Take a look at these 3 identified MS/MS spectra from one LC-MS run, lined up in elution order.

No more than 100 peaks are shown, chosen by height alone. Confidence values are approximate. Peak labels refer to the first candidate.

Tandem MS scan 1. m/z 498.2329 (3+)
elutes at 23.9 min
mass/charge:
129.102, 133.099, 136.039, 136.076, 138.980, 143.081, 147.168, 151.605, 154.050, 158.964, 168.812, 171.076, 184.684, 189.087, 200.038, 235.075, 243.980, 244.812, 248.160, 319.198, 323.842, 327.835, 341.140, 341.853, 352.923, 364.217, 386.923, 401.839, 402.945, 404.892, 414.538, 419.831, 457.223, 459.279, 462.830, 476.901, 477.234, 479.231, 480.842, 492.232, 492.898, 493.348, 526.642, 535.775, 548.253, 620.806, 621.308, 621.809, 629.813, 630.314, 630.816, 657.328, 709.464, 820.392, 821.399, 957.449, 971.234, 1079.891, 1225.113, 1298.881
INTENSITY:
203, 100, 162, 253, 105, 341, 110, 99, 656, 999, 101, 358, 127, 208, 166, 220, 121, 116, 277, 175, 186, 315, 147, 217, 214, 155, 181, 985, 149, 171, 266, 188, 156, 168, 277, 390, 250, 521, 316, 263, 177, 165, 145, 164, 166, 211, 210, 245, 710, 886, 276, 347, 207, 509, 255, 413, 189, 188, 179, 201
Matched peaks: y2 +TK (248.160), y3 +A (319.198), y6 +NSH (657.328), y7 +Y (820.392), y8 +H (957.449), y8^2 (479.231), y9^2 +I (535.775), y11^2 +ST (629.813), b2 +SM(+15.99) (235.075), y1-H2O (129.102), y11-H2O^2 (620.806), b2-CH4SO (171.076), prec-CH4SO^3 (476.901), prec-H2O^3 (492.232), Y immonium (136.076), prec-CH4SO^3 iso1 (477.234), y11-H2O^2 iso1 (621.308), y11-H2O^2 iso2 (621.809), y11^2 iso1 (630.314), y11^2 iso2 (630.816), y7 iso1 (821.399)
Sequence: SM(+15.99)STIHYNSHATK (high)
Modified residues: oxidation on M2; Bond coverage: 7 of 12

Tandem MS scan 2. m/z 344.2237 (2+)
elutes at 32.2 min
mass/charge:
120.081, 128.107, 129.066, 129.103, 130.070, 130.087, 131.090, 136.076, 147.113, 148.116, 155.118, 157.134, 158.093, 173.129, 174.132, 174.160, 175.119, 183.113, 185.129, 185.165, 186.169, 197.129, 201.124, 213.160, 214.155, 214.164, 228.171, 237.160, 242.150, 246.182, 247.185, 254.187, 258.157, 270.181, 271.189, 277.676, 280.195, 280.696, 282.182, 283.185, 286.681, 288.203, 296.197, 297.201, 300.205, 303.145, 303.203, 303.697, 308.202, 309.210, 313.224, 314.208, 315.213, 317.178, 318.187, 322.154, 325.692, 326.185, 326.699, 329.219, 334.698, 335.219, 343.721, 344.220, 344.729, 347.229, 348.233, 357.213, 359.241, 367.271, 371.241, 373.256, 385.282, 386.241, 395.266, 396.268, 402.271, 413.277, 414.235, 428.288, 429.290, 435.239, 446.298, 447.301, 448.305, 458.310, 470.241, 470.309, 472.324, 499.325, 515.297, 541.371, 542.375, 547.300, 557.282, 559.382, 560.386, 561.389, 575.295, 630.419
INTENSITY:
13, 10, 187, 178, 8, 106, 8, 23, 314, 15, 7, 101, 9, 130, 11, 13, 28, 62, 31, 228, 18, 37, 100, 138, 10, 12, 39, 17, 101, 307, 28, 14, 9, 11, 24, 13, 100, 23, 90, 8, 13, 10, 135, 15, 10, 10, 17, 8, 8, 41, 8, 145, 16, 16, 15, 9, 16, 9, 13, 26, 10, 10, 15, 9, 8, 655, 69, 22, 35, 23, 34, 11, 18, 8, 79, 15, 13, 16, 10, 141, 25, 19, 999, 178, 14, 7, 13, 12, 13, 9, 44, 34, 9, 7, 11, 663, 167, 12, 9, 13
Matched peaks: y1 +K (147.113), y2 +V (246.182), y3 +T (347.229), y4 +V (446.298), y5 +I (559.382), y5^2 (280.195), y6 +A (630.419), b2 +GA (129.066), b3 +I (242.150), y1-H2O (129.103), y1-NH3 (130.087), y2-H2O (228.171), y3-H2O (329.219), y4-H2O (428.288), y5-H2O (541.371), y5-H2O^2 (271.189), a3 (214.155), prec-H2O^2 (335.219), internal AI-CO (157.134), internal VT-CO (173.129), internal VT-H2O (183.113), internal AI (185.129), internal IV-CO (185.165), internal VT (201.124), internal IV (213.160), internal IVT-H2O (296.197), internal IVT (314.208), internal IVTV (413.277), b2 iso1 (130.070), y1-NH3 iso1 (131.090), y1 iso1 (148.116), internal VT-CO iso1 (174.132), internal IV-CO iso1 (186.169), internal IV iso1 (214.164), y2 iso1 (247.185), y5^2 iso1 (280.696), internal IVT-H2O iso1 (297.201), internal IVT iso1 (315.213), y3 iso1 (348.233), y4-H2O iso1 (429.290), y4 iso1 (447.301), y4 iso2 (448.305), y5-H2O iso1 (542.375), y5 iso1 (560.386), y5 iso2 (561.389)
Sequence: GAIVTVK (high)
Modified residues: none; Bond coverage: 6 of 6

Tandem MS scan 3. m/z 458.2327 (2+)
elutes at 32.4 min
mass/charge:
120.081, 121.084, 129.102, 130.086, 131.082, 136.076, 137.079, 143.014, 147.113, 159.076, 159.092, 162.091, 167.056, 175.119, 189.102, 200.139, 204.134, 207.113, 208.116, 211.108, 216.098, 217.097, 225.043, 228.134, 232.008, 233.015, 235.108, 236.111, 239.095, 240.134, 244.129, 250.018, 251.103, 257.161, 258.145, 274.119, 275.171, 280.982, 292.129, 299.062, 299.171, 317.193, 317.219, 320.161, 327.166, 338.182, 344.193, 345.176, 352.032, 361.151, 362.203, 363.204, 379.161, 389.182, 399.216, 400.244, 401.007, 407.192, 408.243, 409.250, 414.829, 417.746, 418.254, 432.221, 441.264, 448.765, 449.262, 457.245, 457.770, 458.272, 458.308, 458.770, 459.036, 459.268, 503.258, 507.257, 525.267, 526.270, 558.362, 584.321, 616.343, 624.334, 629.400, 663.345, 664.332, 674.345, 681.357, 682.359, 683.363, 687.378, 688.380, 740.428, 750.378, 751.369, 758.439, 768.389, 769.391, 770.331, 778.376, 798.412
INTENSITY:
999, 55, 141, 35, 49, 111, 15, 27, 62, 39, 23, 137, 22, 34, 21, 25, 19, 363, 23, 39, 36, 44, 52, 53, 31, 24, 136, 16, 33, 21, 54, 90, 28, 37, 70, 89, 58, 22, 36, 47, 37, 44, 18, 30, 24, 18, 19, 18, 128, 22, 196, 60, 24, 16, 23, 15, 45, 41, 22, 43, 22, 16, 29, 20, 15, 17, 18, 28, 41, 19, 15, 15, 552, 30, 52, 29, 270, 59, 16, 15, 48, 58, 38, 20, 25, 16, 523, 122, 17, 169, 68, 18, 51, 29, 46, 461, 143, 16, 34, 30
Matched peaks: y1 +K (147.113), y5 (624.334), y6 +G (681.357), y7 +S (768.389), b2 +FS (235.108), b3 +G (292.129), b4 +S (379.161), y1-H2O (129.102), y1-NH3 (130.086), y3-NH3 (407.192), y6-H2O (663.345), y6-NH3 (664.332), y7-H2O (750.378), y7-NH3 (751.369), b2-H2O (217.097), b3-H2O (274.119), b4-H2O (361.151), a2 (207.113), internal LN-CO (200.139), internal LN (228.134), internal GSL-H2O (240.134), internal GSL (258.145), internal SGSL (345.176), F immonium (120.081), Y immonium (136.076), F immonium iso1 (121.084), Y immonium iso1 (137.079), a2 iso1 (208.116), b2 iso1 (236.111), y6 iso1 (682.359), y6 iso2 (683.363), y7 iso1 (769.391)
Sequence: FSGSLNYK (high)
Modified residues: none; Bond coverage: 5 of 7

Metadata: The protein sample was treated with trypsin for digestion. The measurements were made on Q Exactive HF.